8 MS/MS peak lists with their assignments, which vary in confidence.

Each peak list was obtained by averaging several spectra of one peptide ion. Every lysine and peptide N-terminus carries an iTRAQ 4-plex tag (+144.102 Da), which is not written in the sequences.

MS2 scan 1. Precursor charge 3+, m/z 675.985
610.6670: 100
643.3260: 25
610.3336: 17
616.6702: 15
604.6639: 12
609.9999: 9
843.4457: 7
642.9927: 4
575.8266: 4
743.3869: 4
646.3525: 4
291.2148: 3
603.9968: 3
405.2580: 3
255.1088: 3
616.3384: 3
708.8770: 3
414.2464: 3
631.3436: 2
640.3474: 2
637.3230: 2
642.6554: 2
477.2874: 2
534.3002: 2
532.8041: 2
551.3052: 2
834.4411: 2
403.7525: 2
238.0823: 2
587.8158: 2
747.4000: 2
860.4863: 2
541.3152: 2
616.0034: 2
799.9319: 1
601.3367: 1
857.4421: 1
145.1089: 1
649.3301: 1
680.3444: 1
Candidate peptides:
#1 SLS[Phospho]HES[Phospho]QFKENK	moderate
#2 S[Phospho]LSHES[Phospho]QFKENK	very weak
The peaks do not settle the modification site.
Identified fragments (best match):
610.6670: 100 "n/a"
643.3260: 25 "prec-H3PO4(3+)"
610.3336: 17 "n/a"
616.6702: 15 "n/a"
604.6639: 12 "n/a"
609.9999: 9 "n/a"
843.4457: 7 "n/a"
642.9927: 4 "n/a"
575.8266: 4 "y7-H3PO4(2+)"
743.3869: 4 "n/a"
646.3525: 4 "n/a"
291.2148: 3 "y1"
603.9968: 3 "n/a"
405.2580: 3 "y2"
255.1088: 3 "n/a"
616.3384: 3 "n/a"
708.8770: 3 "y9-H3PO4(2+)"
414.2464: 3 "b3-H3PO4"
631.3436: 2 "n/a"
640.3474: 2 "y8-H3PO4(2+)"
637.3230: 2 "n/a"
642.6554: 2 "n/a"
477.2874: 2 "y5(2+)"
534.3002: 2 "y3"
532.8041: 2 "y6-NH3(2+)"
551.3052: 2 "b4-H3PO4"
834.4411: 2 "n/a"
403.7525: 2 "y4(2+)"
238.0823: 2 "n/a"
587.8158: 2 "n/a"
747.4000: 2 "n/a"
860.4863: 2 "n/a"
541.3152: 2 "y6(2+)"
616.0034: 2 "n/a"
799.9319: 1 "n/a"
601.3367: 1 "n/a"
857.4421: 1 "n/a"
145.1089: 1 "tag ion"
649.3301: 1 "n/a"
680.3444: 1 "b5-H3PO4"

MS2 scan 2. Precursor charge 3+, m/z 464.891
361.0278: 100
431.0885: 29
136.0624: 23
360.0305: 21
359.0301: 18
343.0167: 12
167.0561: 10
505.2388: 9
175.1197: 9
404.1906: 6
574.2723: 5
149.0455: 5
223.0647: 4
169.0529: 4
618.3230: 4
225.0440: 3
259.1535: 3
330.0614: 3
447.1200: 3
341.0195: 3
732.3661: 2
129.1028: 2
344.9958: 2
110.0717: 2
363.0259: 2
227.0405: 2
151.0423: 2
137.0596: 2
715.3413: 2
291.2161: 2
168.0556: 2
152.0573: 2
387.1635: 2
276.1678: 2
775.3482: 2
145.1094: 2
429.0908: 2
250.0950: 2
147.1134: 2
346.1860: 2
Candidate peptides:
#1 NSNNSNLTNDR	strong
Share of listed intensity explained: 15%
Cleavages seen: 8 of 10
Residues whose order the peaks leave open: N9-D10
Identified fragments:
361.0278: 100 "n/a"
431.0885: 29 "n/a"
136.0624: 23 "n/a"
360.0305: 21 "n/a"
359.0301: 18 "n/a"
343.0167: 12 "n/a"
167.0561: 10 "n/a"
505.2388: 9 "y4"
175.1197: 9 "y1"
404.1906: 6 "y3"
574.2723: 5 "b4"
149.0455: 5 "n/a"
223.0647: 4 "n/a"
169.0529: 4 "n/a"
618.3230: 4 "y5"
225.0440: 3 "n/a"
259.1535: 3 "b1"
330.0614: 3 "n/a"
447.1200: 3 "n/a"
341.0195: 3 "n/a"
732.3661: 2 "y6"
129.1028: 2 "n/a"
344.9958: 2 "n/a"
110.0717: 2 "n/a"
363.0259: 2 "n/a"
227.0405: 2 "n/a"
151.0423: 2 "n/a"
137.0596: 2 "n/a"
715.3413: 2 "y6-NH3"
291.2161: 2 "n/a"
168.0556: 2 "n/a"
152.0573: 2 "n/a"
387.1635: 2 "y3-NH3"
276.1678: 2 "n/a"
775.3482: 2 "b6"
145.1094: 2 "tag ion"
429.0908: 2 "n/a"
250.0950: 2 "n/a"
147.1134: 2 "n/a"
346.1860: 2 "b2"

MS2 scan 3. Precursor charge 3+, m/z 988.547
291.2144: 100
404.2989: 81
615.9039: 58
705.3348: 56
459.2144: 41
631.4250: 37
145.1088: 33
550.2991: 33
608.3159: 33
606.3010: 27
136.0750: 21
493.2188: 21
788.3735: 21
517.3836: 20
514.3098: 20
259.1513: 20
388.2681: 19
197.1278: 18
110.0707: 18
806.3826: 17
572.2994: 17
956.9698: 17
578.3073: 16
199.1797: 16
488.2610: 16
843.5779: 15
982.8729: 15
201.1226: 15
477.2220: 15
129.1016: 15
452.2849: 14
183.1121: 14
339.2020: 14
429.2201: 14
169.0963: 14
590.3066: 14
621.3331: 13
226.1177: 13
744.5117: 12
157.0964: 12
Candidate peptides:
#1 NMSLDTMLNNLNLDKDVLNILK	very strong
Share of listed intensity explained: 61%
Cleavages seen: 12 of 21
Residues whose order the peaks leave open: M2-S3, M7-D14, K15-D16
Identified fragments:
291.2144: 100 "y1"
404.2989: 81 "y2"
615.9039: 58 "y8(2+)"
705.3348: 56 "b5"
459.2144: 41 "b3-H2O"
631.4250: 37 "y4"
145.1088: 33 "tag ion"
550.2991: 33 "n/a"
608.3159: 33 "n/a"
606.3010: 27 "n/a"
136.0750: 21 "n/a"
493.2188: 21 "n/a"
788.3735: 21 "b6-H2O"
517.3836: 20 "y3"
514.3098: 20 "n/a"
259.1513: 20 "b1"
388.2681: 19 "n/a"
197.1278: 18 "n/a"
110.0707: 18 "n/a"
806.3826: 17 "b6"
572.2994: 17 "b4-H2O"
956.9698: 17 "n/a"
578.3073: 16 "n/a"
199.1797: 16 "n/a"
488.2610: 16 "n/a"
843.5779: 15 "y6"
982.8729: 15 "prec-NH3(3+)"
201.1226: 15 "SL internal"
477.2220: 15 "b3"
129.1016: 15 "n/a"
452.2849: 14 "n/a"
183.1121: 14 "SL-H2O internal"
339.2020: 14 "n/a"
429.2201: 14 "n/a"
169.0963: 14 "n/a"
590.3066: 14 "b4"
621.3331: 13 "n/a"
226.1177: 13 "n/a"
744.5117: 12 "y5"
157.0964: 12 "n/a"

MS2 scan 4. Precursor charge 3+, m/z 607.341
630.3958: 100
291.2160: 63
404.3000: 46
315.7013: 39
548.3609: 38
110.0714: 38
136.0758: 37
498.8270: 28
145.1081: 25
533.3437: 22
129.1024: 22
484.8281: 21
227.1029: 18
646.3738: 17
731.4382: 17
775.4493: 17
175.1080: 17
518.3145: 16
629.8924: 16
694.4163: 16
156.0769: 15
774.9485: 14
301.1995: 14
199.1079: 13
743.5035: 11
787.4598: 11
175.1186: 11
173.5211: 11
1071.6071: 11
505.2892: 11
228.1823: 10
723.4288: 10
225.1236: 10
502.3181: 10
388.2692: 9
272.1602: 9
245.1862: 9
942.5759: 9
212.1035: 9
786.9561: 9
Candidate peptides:
#1 M[Oxidation]LIQTQDSIPEIK	very strong
Share of listed intensity explained: 40%
Cleavages seen: 6 of 12
Residues whose order the peaks leave open: M1-I3, T5-I9
Identified fragments:
630.3958: 100 "y4"
291.2160: 63 "y1"
404.3000: 46 "y2"
315.7013: 39 "y4(2+)"
548.3609: 38 "n/a"
110.0714: 38 "n/a"
136.0758: 37 "n/a"
498.8270: 28 "n/a"
145.1081: 25 "tag ion"
533.3437: 22 "y3"
129.1024: 22 "n/a"
484.8281: 21 "n/a"
227.1029: 18 "n/a"
646.3738: 17 "b4"
731.4382: 17 "n/a"
775.4493: 17 "n/a"
175.1080: 17 "n/a"
518.3145: 16 "b3"
629.8924: 16 "n/a"
694.4163: 16 "n/a"
156.0769: 15 "n/a"
774.9485: 14 "n/a"
301.1995: 14 "n/a"
199.1079: 13 "n/a"
743.5035: 11 "n/a"
787.4598: 11 "n/a"
175.1186: 11 "n/a"
173.5211: 11 "n/a"
1071.6071: 11 "n/a"
505.2892: 11 "n/a"
228.1823: 10 "n/a"
723.4288: 10 "n/a"
225.1236: 10 "n/a"
502.3181: 10 "n/a"
388.2692: 9 "n/a"
272.1602: 9 "n/a"
245.1862: 9 "n/a"
942.5759: 9 "n/a"
212.1035: 9 "n/a"
786.9561: 9 "n/a"

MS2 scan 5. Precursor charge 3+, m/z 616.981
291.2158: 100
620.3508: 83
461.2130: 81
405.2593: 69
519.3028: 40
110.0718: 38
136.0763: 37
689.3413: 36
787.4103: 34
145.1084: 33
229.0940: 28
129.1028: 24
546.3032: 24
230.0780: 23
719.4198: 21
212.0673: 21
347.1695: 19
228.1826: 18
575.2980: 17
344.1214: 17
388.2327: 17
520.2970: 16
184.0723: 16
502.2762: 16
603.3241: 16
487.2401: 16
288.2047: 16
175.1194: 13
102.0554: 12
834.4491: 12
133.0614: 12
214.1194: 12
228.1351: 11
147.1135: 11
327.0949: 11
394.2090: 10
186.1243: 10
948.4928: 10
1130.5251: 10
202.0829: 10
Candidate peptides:
#1 SDNINVNNDVTNNK	very strong
Share of listed intensity explained: 67%
Cleavages seen: 10 of 13
Residues whose order the peaks leave open: S1-D2, I4-V6
Identified fragments:
291.2158: 100 "y1"
620.3508: 83 "y4"
461.2130: 81 "b3"
405.2593: 69 "y2"
519.3028: 40 "y3"
110.0718: 38 "n/a"
136.0763: 37 "n/a"
689.3413: 36 "n/a"
787.4103: 34 "b6"
145.1084: 33 "tag ion"
229.0940: 28 "NN internal"
129.1028: 24 "n/a"
546.3032: 24 "n/a"
230.0780: 23 "DN internal"
719.4198: 21 "y5"
212.0673: 21 "n/a"
347.1695: 19 "b2"
228.1826: 18 "n/a"
575.2980: 17 "n/a"
344.1214: 17 "NND internal"
388.2327: 17 "y2-NH3"
520.2970: 16 "y3 13C"
184.0723: 16 "n/a"
502.2762: 16 "y3-NH3"
603.3241: 16 "y4-NH3"
487.2401: 16 "n/a"
288.2047: 16 "n/a"
175.1194: 13 "n/a"
102.0554: 12 "n/a"
834.4491: 12 "y6"
133.0614: 12 "n/a"
214.1194: 12 "NV internal"
228.1351: 11 "NI internal"
147.1135: 11 "n/a"
327.0949: 11 "n/a"
394.2090: 10 "n/a"
186.1243: 10 "NV-CO internal"
948.4928: 10 "y7"
1130.5251: 10 "b9"
202.0829: 10 "DN-CO internal"

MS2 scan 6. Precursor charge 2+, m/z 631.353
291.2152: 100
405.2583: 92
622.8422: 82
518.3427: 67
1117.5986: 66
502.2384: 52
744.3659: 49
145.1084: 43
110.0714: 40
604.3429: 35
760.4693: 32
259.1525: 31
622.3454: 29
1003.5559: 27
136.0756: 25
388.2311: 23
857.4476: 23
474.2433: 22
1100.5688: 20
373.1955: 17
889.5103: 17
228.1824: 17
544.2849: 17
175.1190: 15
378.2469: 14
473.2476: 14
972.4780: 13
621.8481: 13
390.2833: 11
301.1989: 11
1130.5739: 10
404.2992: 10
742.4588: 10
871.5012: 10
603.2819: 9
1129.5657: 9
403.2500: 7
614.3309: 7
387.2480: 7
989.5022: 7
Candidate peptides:
#1 NNEELINK	moderate
#2 NNEELLNK	very weak
Identified fragments (best match):
291.2152: 100 "y1"
405.2583: 92 "y2"
622.8422: 82 "prec-NH3(2+)"
518.3427: 67 "y3"
1117.5986: 66 "n/a"
502.2384: 52 "b3"
744.3659: 49 "b5"
145.1084: 43 "tag ion"
110.0714: 40 "n/a"
604.3429: 35 "n/a"
760.4693: 32 "y5"
259.1525: 31 "b1"
622.3454: 29 "prec-H2O(2+)"
1003.5559: 27 "y7"
136.0756: 25 "n/a"
388.2311: 23 "y2-NH3"
857.4476: 23 "b6"
474.2433: 22 "a3"
1100.5688: 20 "n/a"
373.1955: 17 "b2"
889.5103: 17 "y6"
228.1824: 17 "n/a"
544.2849: 17 "n/a"
175.1190: 15 "n/a"
378.2469: 14 "n/a"
473.2476: 14 "n/a"
972.4780: 13 "n/a"
621.8481: 13 "n/a"
390.2833: 11 "n/a"
301.1989: 11 "n/a"
1130.5739: 10 "n/a"
404.2992: 10 "n/a"
742.4588: 10 "y5-H2O"
871.5012: 10 "y6-H2O"
603.2819: 9 "n/a"
1129.5657: 9 "n/a"
403.2500: 7 "n/a"
614.3309: 7 "n/a"
387.2480: 7 "y2-H2O"
989.5022: 7 "n/a"

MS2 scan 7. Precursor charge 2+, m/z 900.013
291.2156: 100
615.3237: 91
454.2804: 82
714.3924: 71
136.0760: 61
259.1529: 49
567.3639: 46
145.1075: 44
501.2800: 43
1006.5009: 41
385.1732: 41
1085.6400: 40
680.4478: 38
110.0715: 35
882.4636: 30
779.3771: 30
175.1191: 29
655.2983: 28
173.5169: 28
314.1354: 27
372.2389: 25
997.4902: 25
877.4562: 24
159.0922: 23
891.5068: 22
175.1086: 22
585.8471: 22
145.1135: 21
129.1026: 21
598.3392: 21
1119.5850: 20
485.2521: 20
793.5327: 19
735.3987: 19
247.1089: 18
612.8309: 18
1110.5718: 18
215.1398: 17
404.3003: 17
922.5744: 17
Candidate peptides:
#1 NLENVYEILLYK	very strong
Share of listed intensity explained: 61%
Cleavages seen: 11 of 11
Residues whose order the peaks leave open: none
Identified fragments:
291.2156: 100 "y1"
615.3237: 91 "b4"
454.2804: 82 "y2"
714.3924: 71 "b5"
136.0760: 61 "immonium Y"
259.1529: 49 "b1"
567.3639: 46 "y3"
145.1075: 44 "tag ion"
501.2800: 43 "b3"
1006.5009: 41 "b7"
385.1732: 41 "n/a"
1085.6400: 40 "y7"
680.4478: 38 "y4"
110.0715: 35 "n/a"
882.4636: 30 "n/a"
779.3771: 30 "n/a"
175.1191: 29 "n/a"
655.2983: 28 "n/a"
173.5169: 28 "n/a"
314.1354: 27 "n/a"
372.2389: 25 "b2"
997.4902: 25 "n/a"
877.4562: 24 "b6"
159.0922: 23 "n/a"
891.5068: 22 "prec-NH3(2+)"
175.1086: 22 "n/a"
585.8471: 22 "n/a"
145.1135: 21 "n/a"
129.1026: 21 "n/a"
598.3392: 21 "n/a"
1119.5850: 20 "b8"
485.2521: 20 "n/a"
793.5327: 19 "y5"
735.3987: 19 "n/a"
247.1089: 18 "n/a"
612.8309: 18 "n/a"
1110.5718: 18 "n/a"
215.1398: 17 "n/a"
404.3003: 17 "n/a"
922.5744: 17 "y6"

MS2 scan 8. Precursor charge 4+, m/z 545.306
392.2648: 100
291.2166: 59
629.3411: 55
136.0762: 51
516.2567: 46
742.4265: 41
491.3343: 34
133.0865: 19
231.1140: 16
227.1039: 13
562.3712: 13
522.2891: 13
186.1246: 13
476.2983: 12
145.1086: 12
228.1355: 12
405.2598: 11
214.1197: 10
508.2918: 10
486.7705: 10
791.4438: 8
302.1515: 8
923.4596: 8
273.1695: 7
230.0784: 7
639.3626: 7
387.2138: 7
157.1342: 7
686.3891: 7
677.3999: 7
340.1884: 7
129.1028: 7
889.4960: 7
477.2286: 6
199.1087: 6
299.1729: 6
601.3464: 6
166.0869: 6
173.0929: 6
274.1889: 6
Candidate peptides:
#1 QNELLFTAINVNDAVTK	very strong
Share of listed intensity explained: 67%
Cleavages seen: 12 of 16
Protein match: Adenosylhomocysteinase (PFE1050w, P50250)
Protein positions: 214-230
Residues whose order the peaks leave open: T7-V11
Identified fragments:
392.2648: 100 "y2"
291.2166: 59 "y1"
629.3411: 55 "b4"
136.0762: 51 "n/a"
516.2567: 46 "b3"
742.4265: 41 "b5"
491.3343: 34 "y3"
133.0865: 19 "n/a"
231.1140: 16 "n/a"
227.1039: 13 "n/a"
562.3712: 13 "y4"
522.2891: 13 "n/a"
186.1246: 13 "NV-CO internal"
476.2983: 12 "n/a"
145.1086: 12 "tag ion"
228.1355: 12 "IN internal"
405.2598: 11 "n/a"
214.1197: 10 "NV internal"
508.2918: 10 "n/a"
486.7705: 10 "n/a"
791.4438: 8 "y6"
302.1515: 8 "n/a"
923.4596: 8 "n/a"
273.1695: 7 "b1"
230.0784: 7 "ND internal"
639.3626: 7 "n/a"
387.2138: 7 "b2"
157.1342: 7 "n/a"
686.3891: 7 "n/a"
677.3999: 7 "y5"
340.1884: 7 "n/a"
129.1028: 7 "n/a"
889.4960: 7 "b6"
477.2286: 6 "n/a"
199.1087: 6 "n/a"
299.1729: 6 "AIN internal"
601.3464: 6 "a4"
166.0869: 6 "n/a"
173.0929: 6 "TA internal"
274.1889: 6 "y1-NH3"

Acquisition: Biological source: Plasmodium falciparum. Note that fragmentation was by HCD.